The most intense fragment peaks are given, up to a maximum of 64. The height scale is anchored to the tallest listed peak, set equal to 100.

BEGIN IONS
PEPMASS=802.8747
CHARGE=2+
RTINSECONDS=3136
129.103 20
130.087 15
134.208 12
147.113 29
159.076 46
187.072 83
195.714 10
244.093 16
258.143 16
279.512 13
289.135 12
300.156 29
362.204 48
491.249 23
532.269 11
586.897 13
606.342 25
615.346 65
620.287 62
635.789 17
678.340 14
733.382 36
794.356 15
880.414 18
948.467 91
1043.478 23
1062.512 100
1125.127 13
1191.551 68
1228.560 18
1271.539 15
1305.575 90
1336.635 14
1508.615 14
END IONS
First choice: DALNENSQLQ[Deamidated]ESQK
Posterior probability: 99%
Mods: deamidation on Q10 | Monoisotopic mass: 1603.7326 Da | Bonds covered: 10 of 13 | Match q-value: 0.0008 | From protein: Melanoma inhibitory activity protein 2 (Mia2, Q91ZV0) | Location: 807-820
Matched peaks:
y1 +K 147.113
y3 +SQ 362.204
y4 +E 491.249
y5 +Q[Deamidated] 620.287
y6 +L 733.382
y8 +SQ 948.467
y9 +N 1062.512
y10 +E 1191.551
b2 +DA 187.072
b3 +L 300.156
y1-H2O 129.103
y1-NH3 130.087
y2-NH3 258.143
a2 159.076
parent-NH3++ 794.356
internal-NE 244.093

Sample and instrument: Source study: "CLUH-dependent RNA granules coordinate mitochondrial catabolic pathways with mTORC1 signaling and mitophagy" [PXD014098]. Source species: Mus musculus. Sample conditions: material: primary hepatocytes; genotype: liver-specific Cluh knockout. The protease here was trypsin. Instrument used: Q Exactive. Fragmentation used: HCD.